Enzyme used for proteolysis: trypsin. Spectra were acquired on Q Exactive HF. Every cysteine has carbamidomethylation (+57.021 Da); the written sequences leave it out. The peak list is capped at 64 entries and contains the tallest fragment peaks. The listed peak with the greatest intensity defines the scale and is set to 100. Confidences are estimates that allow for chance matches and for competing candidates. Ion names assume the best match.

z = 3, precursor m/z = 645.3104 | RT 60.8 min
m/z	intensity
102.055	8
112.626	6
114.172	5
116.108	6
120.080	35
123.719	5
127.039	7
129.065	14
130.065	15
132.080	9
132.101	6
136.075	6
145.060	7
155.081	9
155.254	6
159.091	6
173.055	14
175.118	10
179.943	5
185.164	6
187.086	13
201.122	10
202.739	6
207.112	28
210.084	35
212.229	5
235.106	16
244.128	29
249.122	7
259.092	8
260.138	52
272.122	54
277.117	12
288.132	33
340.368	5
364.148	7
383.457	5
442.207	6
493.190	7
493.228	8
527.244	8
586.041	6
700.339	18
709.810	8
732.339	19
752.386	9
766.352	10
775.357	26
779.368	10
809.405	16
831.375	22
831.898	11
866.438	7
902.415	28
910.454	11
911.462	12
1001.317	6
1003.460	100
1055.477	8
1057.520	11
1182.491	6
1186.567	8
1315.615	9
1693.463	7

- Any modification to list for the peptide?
  No, there is none to report.

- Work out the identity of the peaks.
  132.10: y1
527.24: y4
752.39: y6
809.41: y7
910.45: y8
1057.52: y9
1186.57: y10
1315.62: y11
775.36: y13^2
831.90: y14^2
173.06: b2
272.12: b3
766.35: y13-H2O^2
145.06: a2
244.13: a3
364.15: internal SFE
493.19: internal SFEE
102.06: imm E
120.08: imm F
911.46: y8 M+1

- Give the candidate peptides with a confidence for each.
  DGVISFEEFTGPKHEEL (almost certain)
Likely co-fragmented peptide: TWTAMNTYFR (2+), giving y1 175.12, b2 288.13, y5 700.34, y6 831.38, y7 902.42, y8 1003.46